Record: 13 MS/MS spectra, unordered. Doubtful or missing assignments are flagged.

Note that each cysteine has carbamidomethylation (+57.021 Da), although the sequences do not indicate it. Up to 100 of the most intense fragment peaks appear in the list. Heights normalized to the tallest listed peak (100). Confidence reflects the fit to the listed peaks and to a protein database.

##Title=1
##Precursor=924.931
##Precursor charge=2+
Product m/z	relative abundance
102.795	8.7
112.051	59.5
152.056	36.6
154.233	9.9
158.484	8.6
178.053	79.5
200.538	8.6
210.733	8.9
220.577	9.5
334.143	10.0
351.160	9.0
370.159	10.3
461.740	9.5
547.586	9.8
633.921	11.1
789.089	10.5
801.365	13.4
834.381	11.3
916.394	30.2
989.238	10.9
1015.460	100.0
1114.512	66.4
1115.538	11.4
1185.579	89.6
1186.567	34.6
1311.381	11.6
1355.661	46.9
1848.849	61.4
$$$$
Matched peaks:
mz,ion
801.365,y7
916.394,y8
1015.460,y9
1114.512,y10
1185.579,y11
1355.661,y13
1848.849,parent
Candidate: GYDSAGLAVVDAEGHMTR
ID confidence: good
Also possible: none close
Modified residues: none
From protein: Glutamine--fructose-6-phosphate aminotransferase [isomerizing] (glmS, Q8XEG2)

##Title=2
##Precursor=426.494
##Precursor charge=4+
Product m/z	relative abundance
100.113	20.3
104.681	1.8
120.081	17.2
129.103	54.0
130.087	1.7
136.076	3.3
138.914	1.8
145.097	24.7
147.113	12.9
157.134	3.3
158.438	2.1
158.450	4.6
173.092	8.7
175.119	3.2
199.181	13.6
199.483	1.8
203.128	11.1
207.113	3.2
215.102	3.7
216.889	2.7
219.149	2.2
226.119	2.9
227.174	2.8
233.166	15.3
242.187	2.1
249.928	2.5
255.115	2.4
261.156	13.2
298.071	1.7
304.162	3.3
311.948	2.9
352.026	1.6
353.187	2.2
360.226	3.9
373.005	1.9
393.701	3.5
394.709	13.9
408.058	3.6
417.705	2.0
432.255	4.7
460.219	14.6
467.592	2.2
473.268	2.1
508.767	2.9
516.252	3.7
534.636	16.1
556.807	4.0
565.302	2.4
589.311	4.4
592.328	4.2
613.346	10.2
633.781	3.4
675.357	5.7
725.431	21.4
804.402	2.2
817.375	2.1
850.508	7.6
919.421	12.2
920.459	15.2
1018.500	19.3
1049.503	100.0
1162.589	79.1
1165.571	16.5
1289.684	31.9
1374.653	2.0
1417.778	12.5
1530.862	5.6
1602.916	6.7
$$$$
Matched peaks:
mz,ion
147.113,y1
261.156,y2
360.226,y3
1289.684,y11
1417.778,y12
473.268,y12 3+
1530.862,y13
534.636,y14 3+
173.092,b2
129.103,y1-H2O
130.087,y1-NH3
145.097,a2
Candidate: TALKLGM(+15.99)DRDIIVNK
ID confidence: firm
Also possible: none close
Modified residues: oxidation on M7
From protein: Periplasmic oligopeptide-binding protein OppA (oppA, P23843)

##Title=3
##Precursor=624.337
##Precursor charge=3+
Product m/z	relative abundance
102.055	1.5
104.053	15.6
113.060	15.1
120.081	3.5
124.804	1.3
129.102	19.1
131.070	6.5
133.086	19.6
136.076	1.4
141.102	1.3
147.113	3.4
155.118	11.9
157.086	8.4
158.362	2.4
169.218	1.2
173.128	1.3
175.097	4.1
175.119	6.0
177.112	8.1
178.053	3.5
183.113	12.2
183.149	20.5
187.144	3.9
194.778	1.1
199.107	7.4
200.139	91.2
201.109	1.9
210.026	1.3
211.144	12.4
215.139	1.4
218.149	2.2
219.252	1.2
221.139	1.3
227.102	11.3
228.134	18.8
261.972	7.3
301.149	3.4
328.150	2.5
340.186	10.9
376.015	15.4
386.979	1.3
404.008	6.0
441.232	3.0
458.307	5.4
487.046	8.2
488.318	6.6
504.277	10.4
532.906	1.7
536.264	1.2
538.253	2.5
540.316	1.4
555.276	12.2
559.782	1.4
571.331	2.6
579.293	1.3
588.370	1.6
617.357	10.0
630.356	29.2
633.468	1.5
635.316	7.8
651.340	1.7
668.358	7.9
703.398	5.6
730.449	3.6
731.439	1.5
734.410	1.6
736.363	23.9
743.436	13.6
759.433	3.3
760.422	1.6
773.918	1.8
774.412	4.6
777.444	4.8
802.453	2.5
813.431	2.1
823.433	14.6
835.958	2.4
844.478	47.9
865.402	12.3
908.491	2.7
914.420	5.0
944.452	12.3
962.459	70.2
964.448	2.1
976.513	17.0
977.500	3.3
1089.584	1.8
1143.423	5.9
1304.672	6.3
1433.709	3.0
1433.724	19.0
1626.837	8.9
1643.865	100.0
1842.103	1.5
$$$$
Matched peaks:
mz,ion
147.113,y1
218.149,y2
488.318,y5
617.357,y6
730.449,y7
976.513,y9
1089.584,y10
1304.672,y12
1433.724,y13
773.918,y14 2+
1643.865,y15
228.134,b2
668.358,b6
129.102,y1-H2O
1626.837,y15-NH3
813.431,y15-H2O 2+
651.340,b6-NH3
200.139,a2
340.186,internal PIE
441.232,internal PIET
555.276,internal PIETN
102.055,immonium E
104.053,immonium M
Candidate: NLPIETNIMDLEAAKAK
ID confidence: firm
Also possible: none close
Modified residues: none
From protein: Alanine--tRNA ligase (alaS, Q8X3W8)

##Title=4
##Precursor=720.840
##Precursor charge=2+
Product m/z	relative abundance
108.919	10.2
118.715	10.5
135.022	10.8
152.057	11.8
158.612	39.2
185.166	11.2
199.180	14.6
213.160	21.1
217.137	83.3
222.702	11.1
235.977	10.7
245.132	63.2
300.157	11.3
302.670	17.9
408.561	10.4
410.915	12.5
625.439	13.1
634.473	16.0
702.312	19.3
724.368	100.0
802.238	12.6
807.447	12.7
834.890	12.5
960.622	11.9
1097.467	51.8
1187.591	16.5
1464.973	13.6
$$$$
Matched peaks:
mz,ion
724.368,y6
1097.467,y9
245.132,b2
217.137,a2
185.166,internal LV-CO
213.160,internal LV
Candidate: MLVEEDPGFFEK
ID confidence: good
Also possible: none close
Modified residues: none
From protein: Carbonic anhydrase 2 (can, P61517)

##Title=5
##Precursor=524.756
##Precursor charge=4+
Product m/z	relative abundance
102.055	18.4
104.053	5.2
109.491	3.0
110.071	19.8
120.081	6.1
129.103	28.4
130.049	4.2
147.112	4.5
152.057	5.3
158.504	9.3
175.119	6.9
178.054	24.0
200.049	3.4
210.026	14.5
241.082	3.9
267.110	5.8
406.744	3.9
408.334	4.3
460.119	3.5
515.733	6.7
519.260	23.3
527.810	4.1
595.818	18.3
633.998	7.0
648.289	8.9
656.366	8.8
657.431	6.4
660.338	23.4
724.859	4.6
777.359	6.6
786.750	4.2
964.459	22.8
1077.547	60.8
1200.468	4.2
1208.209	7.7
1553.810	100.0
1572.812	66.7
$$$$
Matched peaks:
mz,ion
519.260,y4
648.289,y5
267.110,b2
964.459,b8
1077.547,b9
595.818,b10 2+
660.338,b11 2+
724.859,b12 2+
130.049,y1-NH3
102.055,immonium E
110.071,immonium H
Candidate: HELANDRQLLEEESREQ
ID confidence: good
Also possible: none close
Modified residues: none
From protein: Inner membrane protein YqjE (yqjE, P64586)

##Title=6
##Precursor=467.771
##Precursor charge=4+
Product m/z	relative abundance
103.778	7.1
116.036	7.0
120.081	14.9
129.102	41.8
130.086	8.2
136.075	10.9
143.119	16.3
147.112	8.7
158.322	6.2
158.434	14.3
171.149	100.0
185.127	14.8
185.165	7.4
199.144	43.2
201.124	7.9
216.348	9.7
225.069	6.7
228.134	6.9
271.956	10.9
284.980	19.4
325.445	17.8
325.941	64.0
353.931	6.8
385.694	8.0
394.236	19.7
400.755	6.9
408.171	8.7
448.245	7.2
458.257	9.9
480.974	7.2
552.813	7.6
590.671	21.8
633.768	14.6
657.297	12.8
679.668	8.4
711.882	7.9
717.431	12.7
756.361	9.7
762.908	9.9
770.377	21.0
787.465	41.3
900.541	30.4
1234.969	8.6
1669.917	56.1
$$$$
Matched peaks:
mz,ion
147.112,y1
787.465,y8
394.236,y8 2+
900.541,y9
1669.917,y16
199.144,b2
129.102,y1-H2O
130.086,y1-NH3
171.149,a2
Candidate: VVEDRANALLADGLKGVK
ID confidence: tentative
Also possible: none close

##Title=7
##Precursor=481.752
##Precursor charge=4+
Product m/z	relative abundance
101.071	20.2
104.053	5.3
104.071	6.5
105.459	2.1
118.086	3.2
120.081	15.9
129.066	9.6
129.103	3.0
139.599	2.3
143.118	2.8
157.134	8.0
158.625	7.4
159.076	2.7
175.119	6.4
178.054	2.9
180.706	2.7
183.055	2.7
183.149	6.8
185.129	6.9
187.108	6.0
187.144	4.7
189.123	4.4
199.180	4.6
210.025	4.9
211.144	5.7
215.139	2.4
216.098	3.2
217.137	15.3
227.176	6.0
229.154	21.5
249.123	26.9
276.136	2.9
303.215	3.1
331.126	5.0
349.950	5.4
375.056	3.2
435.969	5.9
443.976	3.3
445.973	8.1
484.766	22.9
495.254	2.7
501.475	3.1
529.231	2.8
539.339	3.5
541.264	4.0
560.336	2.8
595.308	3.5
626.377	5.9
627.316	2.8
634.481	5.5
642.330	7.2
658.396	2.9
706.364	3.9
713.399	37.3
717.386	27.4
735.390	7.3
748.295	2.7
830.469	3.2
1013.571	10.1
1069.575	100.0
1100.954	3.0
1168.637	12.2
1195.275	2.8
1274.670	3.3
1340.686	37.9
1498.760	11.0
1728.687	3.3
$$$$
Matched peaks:
mz,ion
303.215,y2
539.339,y4
626.377,y5
484.766,y8 2+
1069.575,y9
1168.637,y10
642.330,y11 2+
1340.686,y12
706.364,y13 2+
1498.760,y14
129.066,b2
216.098,b3
129.103,y1-H2O
495.254,b6-H2O
101.071,a2
159.076,internal AS
183.149,internal PL-CO
211.144,internal PL
331.126,internal TND
541.264,internal PLSAGD
Candidate: GASPLSAGDVTNDLSHVRK
ID confidence: firm
Also possible: none close
Modified residues: none
From protein: PTS system mannitol-specific EIICBA component (mtlA, P00550)

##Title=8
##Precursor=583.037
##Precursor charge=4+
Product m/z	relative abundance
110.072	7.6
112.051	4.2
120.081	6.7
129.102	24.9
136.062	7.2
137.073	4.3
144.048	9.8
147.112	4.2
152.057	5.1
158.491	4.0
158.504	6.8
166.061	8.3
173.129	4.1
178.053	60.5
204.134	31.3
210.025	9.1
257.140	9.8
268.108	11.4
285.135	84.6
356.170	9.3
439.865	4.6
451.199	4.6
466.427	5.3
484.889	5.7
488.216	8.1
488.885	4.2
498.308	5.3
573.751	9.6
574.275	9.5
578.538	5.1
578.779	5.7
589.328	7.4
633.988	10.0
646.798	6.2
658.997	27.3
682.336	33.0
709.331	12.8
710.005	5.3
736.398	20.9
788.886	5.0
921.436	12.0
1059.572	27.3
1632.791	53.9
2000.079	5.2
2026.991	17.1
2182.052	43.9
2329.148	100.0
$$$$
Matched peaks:
mz,ion
147.112,y1
204.134,y2
589.328,y6
736.398,y7
1632.791,y15
682.336,y20 3+
2182.052,y21
285.135,b2
356.170,b3
709.331,b20 3+
129.102,y1-H2O
2026.991,y20-H2O
257.140,a2
578.538,parent-H2O 4+
578.779,parent-NH3 4+
110.072,immonium H
120.081,immonium F
Candidate: FHAGANVGCGRDHTLFAKADGK
ID confidence: good
Also possible: none close
Modified residues: only the fixed ones
From protein: Large ribosomal subunit protein bL27 (rpmA, P0A7M0)

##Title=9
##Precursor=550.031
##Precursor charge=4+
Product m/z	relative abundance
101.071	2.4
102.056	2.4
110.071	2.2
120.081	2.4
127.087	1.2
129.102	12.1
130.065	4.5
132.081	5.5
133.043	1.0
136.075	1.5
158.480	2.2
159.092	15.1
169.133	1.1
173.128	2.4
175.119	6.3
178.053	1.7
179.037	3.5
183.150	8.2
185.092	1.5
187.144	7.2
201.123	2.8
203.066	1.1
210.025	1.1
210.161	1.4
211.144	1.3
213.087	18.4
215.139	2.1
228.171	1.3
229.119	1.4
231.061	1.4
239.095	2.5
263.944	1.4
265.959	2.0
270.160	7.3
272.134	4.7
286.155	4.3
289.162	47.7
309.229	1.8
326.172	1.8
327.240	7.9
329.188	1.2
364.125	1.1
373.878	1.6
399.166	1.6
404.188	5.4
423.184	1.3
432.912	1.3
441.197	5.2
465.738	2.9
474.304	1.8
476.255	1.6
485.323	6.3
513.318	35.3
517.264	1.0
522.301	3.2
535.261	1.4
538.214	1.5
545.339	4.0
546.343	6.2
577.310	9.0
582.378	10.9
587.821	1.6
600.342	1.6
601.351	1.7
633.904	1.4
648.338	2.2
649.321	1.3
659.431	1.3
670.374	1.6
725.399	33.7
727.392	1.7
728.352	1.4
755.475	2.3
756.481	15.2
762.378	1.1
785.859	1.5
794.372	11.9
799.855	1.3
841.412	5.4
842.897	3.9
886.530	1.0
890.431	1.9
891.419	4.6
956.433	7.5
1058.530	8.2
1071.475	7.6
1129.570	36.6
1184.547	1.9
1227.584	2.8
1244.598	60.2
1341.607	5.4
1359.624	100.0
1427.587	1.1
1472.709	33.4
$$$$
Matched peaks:
mz,ion
175.119,y1
289.162,y2
404.188,y3
465.738,y7 2+
1058.530,y8
1129.570,y9
1244.598,y10
1359.624,y11
1472.709,y12
794.372,y13 2+
842.897,y14 2+
228.171,b2
327.240,b3
513.318,b4
725.399,b6
272.134,y2-NH3
1341.607,y11-H2O
785.859,y13-NH3 2+
210.161,b2-H2O
211.144,b2-NH3
309.229,b3-H2O
485.323,a4
185.092,internal PD-CO
201.123,internal DL-CO
203.066,internal DD-CO
213.087,internal PD
229.119,internal DL
231.061,internal DD
286.155,internal VW
326.172,internal PDL
399.166,internal WPD
441.197,internal PDLD
101.071,immonium Q
102.056,immonium E
159.092,immonium W
Candidate: KVVWPDLDDAQRQELDNR
ID confidence: firm
Also possible: none close
Modified residues: none
From protein: Peptidase B (pepB, P37095)

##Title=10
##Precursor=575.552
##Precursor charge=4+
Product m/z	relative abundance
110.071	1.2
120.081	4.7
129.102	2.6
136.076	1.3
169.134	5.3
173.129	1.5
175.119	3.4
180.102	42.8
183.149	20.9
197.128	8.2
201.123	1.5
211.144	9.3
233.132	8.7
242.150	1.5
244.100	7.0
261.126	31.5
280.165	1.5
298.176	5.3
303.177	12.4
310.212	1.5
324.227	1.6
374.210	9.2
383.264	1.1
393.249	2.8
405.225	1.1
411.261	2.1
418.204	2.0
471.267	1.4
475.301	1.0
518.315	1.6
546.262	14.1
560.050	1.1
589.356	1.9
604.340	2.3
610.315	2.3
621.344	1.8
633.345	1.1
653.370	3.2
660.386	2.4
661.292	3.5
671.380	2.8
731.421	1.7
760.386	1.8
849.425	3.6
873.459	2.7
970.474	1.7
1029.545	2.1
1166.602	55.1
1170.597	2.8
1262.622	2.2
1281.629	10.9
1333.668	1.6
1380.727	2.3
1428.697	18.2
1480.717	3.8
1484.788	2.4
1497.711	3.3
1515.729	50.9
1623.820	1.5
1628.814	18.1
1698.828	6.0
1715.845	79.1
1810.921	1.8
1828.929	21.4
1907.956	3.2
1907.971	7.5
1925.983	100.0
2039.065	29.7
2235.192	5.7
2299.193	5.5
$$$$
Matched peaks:
mz,ion
175.119,y1
303.177,y3
418.204,y4
546.262,y6
661.292,y7
1029.545,y10
1166.602,y11
1281.629,y12
1428.697,y13
1515.729,y14
1628.814,y15
1715.845,y16
1828.929,y17
610.315,y17 3+
1925.983,y18
2039.065,y19
261.126,b2
374.210,b3
471.267,b4
671.380,b6
1497.711,y14-H2O
1698.828,y16-NH3
849.425,y16-H2O 2+
1907.971,y18-H2O
197.128,b2-CH4SO
310.212,b3-CH4SO
653.370,b6-H2O
233.132,a2
2299.193,parent
173.129,internal IS-CO
183.149,internal LP-CO
201.123,internal IS
211.144,internal LP
280.165,internal PIS-H2O
298.176,internal PIS
324.227,internal LPI
411.261,internal LPIS
110.071,immonium H
120.081,immonium F
Candidate: LM(+15.99)LPISLSFDHRVIDGADGAR
ID confidence: firm
Also possible: none close
Modified residues: oxidation on M2
From protein: Dihydrolipoyllysine-residue acetyltransferase component of pyruvate dehydrogenase complex (aceF, P06959)

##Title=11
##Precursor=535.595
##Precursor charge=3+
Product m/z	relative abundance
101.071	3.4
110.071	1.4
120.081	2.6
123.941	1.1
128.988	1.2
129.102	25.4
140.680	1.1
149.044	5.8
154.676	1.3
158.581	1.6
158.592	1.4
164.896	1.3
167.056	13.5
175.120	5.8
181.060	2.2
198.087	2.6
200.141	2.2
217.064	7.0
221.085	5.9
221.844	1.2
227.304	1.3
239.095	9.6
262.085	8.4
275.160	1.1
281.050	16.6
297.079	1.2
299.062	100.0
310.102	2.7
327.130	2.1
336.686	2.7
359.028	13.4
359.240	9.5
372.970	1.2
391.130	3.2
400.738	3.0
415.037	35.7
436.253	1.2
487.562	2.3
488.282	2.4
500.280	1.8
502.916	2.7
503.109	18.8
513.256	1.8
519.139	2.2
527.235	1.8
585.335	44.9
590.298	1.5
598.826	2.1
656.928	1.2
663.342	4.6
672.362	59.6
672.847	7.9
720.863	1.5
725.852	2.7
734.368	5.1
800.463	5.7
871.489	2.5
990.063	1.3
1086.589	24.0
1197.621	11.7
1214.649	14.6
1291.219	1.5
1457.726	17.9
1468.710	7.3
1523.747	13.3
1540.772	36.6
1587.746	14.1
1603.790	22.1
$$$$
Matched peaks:
mz,ion
175.120,y1
359.240,y3
488.282,y4
585.335,y5
672.362,y6
336.686,y6 2+
800.463,y7
400.738,y7 2+
871.489,y8
436.253,y8 2+
500.280,y9 2+
1086.589,y10
1214.649,y11
1457.726,y13
262.085,b2
391.130,b3
1197.621,y11-NH3
598.826,y11-H2O 2+
663.342,y12-H2O 2+
720.863,y13-NH3 2+
198.087,b2-CH4SO
327.130,b3-CH4SO
101.071,immonium Q
Candidate: M(+15.99)NEQSQAKSPEALR
ID confidence: firm
Also possible: none close
Modified residues: oxidation on M1
From protein: Iron-sulfur cluster carrier protein (mrp, P0AF08)

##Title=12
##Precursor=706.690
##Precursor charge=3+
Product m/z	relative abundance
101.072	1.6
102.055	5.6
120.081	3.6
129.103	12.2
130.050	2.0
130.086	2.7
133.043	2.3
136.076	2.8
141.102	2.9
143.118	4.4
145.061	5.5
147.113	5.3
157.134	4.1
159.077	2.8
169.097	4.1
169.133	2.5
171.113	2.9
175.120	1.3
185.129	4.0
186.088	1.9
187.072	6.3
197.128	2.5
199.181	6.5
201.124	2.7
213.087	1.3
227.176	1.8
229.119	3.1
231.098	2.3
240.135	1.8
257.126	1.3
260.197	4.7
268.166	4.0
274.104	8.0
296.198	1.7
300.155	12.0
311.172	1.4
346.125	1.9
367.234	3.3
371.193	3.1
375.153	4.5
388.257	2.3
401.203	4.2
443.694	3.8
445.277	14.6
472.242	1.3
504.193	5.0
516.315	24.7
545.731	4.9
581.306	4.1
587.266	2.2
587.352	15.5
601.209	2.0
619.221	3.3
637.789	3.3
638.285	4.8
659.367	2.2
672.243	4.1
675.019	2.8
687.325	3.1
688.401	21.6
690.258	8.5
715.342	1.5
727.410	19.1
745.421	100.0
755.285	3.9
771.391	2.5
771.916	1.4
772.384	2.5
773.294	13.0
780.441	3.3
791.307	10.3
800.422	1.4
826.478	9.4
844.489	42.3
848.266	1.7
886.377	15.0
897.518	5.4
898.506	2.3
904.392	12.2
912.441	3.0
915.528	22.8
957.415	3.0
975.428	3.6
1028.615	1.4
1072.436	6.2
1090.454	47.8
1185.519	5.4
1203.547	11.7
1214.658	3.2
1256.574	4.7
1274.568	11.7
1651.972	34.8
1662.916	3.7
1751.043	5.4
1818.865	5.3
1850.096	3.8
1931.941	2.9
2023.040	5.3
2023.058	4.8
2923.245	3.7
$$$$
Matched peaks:
mz,ion
147.113,y1
260.197,y2
388.257,y3
445.277,y4
516.315,y5
587.352,y6
688.401,y7
745.421,y8
844.489,y9
915.528,y10
1028.615,y11
145.061,b2
274.104,b3
375.153,b4
504.193,b5
619.221,b6
690.258,b7
791.307,b8
904.392,b9
975.428,b10
1090.454,b11
1203.547,b12
1274.568,b13
129.103,y1-H2O
130.086,y1-NH3
727.410,y8-H2O
826.478,y9-H2O
897.518,y10-H2O
898.506,y10-NH3
601.209,b6-H2O
672.243,b7-H2O
773.294,b8-H2O
886.377,b9-H2O
957.415,b10-H2O
1072.436,b11-H2O
1185.519,b12-H2O
1256.574,b13-H2O
143.118,internal AV-CO
157.134,internal IA-CO
159.077,internal GT
171.113,internal AV
185.129,internal IA
186.088,internal GQ
187.072,internal GE
201.124,internal DL-CO
213.087,internal ET-H2O
229.119,internal DL
231.098,internal ET
257.126,internal AGQ
300.155,internal IAD
346.125,internal TED
371.193,internal ADLA
401.203,internal DATI
101.072,immonium Q
102.055,immonium E
Candidate: SGETEDATIADLAVGTAAGQIK
ID confidence: firm
Also possible: none close
Modified residues: none
From protein: Enolase (eno, P0A6Q1)

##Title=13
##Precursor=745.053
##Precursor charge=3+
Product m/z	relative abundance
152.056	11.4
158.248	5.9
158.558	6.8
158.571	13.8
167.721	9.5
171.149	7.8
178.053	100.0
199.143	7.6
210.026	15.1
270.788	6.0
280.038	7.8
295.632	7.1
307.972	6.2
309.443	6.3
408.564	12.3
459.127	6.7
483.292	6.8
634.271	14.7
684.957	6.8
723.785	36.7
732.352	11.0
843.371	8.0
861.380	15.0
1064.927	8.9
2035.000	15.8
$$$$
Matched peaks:
mz,ion
732.352,y7
2035.000,y20
199.143,b2
483.292,b5
171.149,a2
Candidate: VVNGLGKFTGANTLEVEGENGK
ID confidence: tentative
Also possible: none close

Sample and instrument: organism=Escherichia coli. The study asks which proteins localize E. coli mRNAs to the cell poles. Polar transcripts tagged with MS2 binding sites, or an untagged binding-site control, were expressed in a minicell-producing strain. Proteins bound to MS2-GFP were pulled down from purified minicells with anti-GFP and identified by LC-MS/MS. Proteins were proteolysed with trypsin. Spectra from Q Exactive Plus. These are deconvoluted peaks, so an ion of higher charge, the precursor included, can appear at its 1+ m/z.